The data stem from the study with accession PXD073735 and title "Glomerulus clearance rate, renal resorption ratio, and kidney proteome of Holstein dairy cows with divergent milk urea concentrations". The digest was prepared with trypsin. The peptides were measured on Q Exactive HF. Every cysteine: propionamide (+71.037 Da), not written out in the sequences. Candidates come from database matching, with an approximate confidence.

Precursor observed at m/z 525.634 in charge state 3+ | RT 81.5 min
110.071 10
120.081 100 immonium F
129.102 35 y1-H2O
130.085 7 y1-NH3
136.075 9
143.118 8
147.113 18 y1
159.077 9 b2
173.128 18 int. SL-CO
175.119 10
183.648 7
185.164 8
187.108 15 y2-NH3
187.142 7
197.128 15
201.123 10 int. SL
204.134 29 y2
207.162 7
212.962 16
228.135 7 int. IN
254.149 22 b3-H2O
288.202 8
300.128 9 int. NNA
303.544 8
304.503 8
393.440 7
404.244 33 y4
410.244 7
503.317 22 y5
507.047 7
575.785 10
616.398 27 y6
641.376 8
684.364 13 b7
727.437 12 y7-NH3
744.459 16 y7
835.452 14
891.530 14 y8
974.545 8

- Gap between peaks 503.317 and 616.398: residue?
  Difference 113.081, in line with leucine or isoleucine (L/I) (residue mass 113.084).

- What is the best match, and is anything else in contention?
  * ASLINNAFQLVSIGK - 99%